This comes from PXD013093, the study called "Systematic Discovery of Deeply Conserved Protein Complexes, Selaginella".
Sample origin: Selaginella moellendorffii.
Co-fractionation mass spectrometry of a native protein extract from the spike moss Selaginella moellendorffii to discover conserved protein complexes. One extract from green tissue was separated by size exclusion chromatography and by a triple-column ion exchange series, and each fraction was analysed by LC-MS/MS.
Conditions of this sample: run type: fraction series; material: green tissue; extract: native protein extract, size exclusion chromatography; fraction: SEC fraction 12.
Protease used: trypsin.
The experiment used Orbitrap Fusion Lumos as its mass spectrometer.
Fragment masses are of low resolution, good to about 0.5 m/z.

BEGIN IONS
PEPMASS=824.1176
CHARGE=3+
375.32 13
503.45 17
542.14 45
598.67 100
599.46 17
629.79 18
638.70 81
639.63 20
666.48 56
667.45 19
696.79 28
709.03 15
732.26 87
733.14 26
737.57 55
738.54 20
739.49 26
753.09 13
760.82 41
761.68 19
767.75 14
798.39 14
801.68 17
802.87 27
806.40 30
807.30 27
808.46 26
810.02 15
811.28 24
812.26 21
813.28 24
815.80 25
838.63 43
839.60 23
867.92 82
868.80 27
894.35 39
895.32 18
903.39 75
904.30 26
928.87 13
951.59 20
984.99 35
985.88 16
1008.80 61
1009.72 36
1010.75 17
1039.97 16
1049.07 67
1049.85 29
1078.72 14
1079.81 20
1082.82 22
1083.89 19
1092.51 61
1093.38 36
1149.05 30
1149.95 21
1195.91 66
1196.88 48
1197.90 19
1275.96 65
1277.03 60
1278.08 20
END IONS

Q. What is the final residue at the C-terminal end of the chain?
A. Residue: arginine (R).

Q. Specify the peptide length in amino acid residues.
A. Number of residues: 25.

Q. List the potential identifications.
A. RPSGVSAVEAAGLPVAGLTAYQSLR, 0.99

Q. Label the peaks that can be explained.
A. 375.32 [y_3], 503.45 [y_4], 542.14 [b_12++], 598.67 [b_13++], 638.70 [y_12++], 666.48 [y_5], 667.45 [y_5 13C], 696.79 [b_15++], 732.26 [b_16++], 737.57 [y_6], 738.54 [y_6 13C], 760.82 [b_17++], 838.63 [y_7], 839.60 [y_7 13C], 867.92 [b_19++], 894.35 [b_20-H2O++], 903.39 [b_20++], 951.59 [y_8], 984.99 [b_21++], 1008.80 [y_9], 1009.72 [y_9 13C], 1039.97 [b_22-H2O++], 1079.81 [y_10], 1082.82 [b_12], 1083.89 [b_12 13C], 1092.51 [b_23++], 1149.05 [b_24++], 1195.91 [b_13], 1196.88 [b_13 13C], 1275.96 [y_12], 1277.03 [y_12 13C]

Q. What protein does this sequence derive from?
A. Enoyl reductase (ER) domain-containing protein (SELMODRAFT_99539, D8RRB4), residues 115 to 139.

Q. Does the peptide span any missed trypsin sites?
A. No site was missed.

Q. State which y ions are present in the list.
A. y3, y4, y5, y6, y7, y8, y9, y10 and y12.

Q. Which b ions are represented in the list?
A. b12, b13, b15, b16, b17, b19, b20, b21, b23 and b24.